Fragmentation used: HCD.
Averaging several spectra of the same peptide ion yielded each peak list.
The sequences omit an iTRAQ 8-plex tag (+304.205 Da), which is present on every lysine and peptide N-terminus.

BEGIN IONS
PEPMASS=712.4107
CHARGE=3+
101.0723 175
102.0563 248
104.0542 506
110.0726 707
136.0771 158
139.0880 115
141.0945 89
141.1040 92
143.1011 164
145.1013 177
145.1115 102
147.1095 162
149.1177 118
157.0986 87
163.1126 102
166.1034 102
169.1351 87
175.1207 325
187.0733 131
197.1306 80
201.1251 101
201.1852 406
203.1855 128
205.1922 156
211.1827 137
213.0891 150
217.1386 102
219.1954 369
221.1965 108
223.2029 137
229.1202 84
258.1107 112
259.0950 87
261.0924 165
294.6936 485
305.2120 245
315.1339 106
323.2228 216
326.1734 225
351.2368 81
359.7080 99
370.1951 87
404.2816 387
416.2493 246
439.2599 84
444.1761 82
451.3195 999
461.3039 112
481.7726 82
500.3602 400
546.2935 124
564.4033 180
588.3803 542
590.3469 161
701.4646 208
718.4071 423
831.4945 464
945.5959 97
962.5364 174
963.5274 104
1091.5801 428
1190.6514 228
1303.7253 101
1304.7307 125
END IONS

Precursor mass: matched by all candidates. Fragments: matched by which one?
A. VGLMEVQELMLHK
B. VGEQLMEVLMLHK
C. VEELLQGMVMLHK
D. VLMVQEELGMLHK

Result: B, VGEQLMEVLMLHK. b and y ions matched in the spectrum: 10 for A, 16 for B, 7 for C and 7 for D.

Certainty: 99%
Peak annotations: 101.07 -> immonium Q; 102.06 -> immonium E; 104.05 -> immonium M; 110.07 -> immonium H; 187.07 -> internal GE; 201.13 -> internal EV-CO; 229.12 -> internal EV; 258.11 -> internal EQ; 261.09 -> internal ME; 294.69 -> y2++; 305.21 -> cleaved tag; 315.13 -> internal GEQ; 351.24 -> y3++; 404.28 -> b1; 451.32 -> y1; 461.30 -> b2; 588.38 -> y2; 590.35 -> b3; 701.46 -> y3; 718.41 -> b4; 831.49 -> b5; 945.60 -> y5; 962.54 -> b6; 963.53 -> b6 13C; 1091.58 -> b7; 1190.65 -> b8; 1303.73 -> b9; 1304.73 -> y8